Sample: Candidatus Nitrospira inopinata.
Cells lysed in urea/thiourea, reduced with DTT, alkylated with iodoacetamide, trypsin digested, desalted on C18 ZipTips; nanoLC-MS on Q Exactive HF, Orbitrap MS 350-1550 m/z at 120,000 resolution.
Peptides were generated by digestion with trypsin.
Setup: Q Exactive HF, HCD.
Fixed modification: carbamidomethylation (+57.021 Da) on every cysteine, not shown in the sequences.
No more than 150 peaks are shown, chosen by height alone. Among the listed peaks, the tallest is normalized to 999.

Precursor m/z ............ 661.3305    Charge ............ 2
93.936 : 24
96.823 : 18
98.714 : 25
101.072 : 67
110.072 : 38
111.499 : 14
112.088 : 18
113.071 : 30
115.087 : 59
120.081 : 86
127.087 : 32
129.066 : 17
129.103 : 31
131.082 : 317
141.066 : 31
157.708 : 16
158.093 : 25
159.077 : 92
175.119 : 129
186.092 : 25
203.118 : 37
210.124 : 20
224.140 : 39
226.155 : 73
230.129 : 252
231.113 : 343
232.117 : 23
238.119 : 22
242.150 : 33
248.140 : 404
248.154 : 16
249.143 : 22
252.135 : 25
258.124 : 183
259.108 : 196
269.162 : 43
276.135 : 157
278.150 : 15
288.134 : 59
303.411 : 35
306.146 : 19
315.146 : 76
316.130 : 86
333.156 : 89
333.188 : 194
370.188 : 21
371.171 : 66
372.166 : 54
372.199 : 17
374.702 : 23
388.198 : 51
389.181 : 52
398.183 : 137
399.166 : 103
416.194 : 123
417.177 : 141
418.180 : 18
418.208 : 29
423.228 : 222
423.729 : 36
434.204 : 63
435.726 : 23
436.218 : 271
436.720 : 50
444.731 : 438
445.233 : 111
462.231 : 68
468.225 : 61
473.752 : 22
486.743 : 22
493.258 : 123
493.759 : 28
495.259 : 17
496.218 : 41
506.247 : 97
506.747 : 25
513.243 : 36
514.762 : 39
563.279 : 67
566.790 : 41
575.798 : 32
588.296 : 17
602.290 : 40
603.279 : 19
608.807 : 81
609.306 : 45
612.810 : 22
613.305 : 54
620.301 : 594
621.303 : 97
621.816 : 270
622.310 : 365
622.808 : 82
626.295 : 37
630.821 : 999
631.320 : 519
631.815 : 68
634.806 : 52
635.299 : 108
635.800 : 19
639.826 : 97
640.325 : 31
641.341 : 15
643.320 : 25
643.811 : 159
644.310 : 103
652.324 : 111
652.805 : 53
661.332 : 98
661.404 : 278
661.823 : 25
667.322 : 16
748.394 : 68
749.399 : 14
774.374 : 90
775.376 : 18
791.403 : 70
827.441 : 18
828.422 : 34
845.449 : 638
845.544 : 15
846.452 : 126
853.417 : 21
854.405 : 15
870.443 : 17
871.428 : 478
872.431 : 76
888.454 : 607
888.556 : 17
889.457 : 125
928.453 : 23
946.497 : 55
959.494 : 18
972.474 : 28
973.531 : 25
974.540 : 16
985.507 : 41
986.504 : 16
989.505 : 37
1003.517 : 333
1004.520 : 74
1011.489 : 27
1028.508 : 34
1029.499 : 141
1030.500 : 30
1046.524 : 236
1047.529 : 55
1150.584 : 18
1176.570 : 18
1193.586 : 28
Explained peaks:
101.072	a1
112.088	imm R-NH3
120.081	imm F
131.082	internal-GT-CO
141.066	internal-GT-H2O
158.093	y1-NH3
159.077	internal-GT
175.119	y1
248.140	a2
249.143	a2 M+1
258.124	b2-H2O
259.108	b2-NH3
269.162	internal-PK[Carbamyl]
276.135	b2
288.134	internal-FGT-H2O
306.146	internal-FGT
315.146	b3-H2O
316.130	b3-NH3
333.156	b3
333.188	y3
416.194	b4-H2O
417.177	b4-NH3
418.180	b4-NH3 M+1
434.204	b4
435.726	y8-H2O²⁺
436.218	y8-NH3²⁺
436.720	y8-NH3²⁺ M+1
444.731	y8²⁺
445.233	y8²⁺ M+1
462.231	y4
486.743	y9-NH3²⁺
495.259	y9²⁺
513.243	b5-H2O
514.762	y10-H2O²⁺
563.279	y5
588.296	y11-H2O²⁺
602.290	y6-H2O
603.279	y6-NH3
620.301	y6
621.303	y6 M+1
652.324	precursor-H2O²⁺
661.332	precursor²⁺
774.374	y7-NH3
775.376	y7-NH3 M+1
791.403	y7
870.443	y8-H2O
871.428	y8-NH3
872.431	y8-NH3 M+1
888.454	y8
889.457	y8 M+1
972.474	y9-NH3
989.505	y9
1028.508	y10-H2O
1029.499	y10-NH3
1030.500	y10-NH3 M+1
1046.524	y10
1047.529	y10 M+1
1176.570	y11-NH3
1193.586	y11
ID: QFGTPK[Carbamyl]GTEGTR
Confidence: 0.90
Modified residues: carbamylation on K6 | Precursor error: +3.2 ppm | Intensity explained: 47% | Bond coverage: 10 of 11 | Protein: Uncharacterized protein (NITINOP_0616, A0A0S4KMK7) | Protein's organism: Candidatus Nitrospira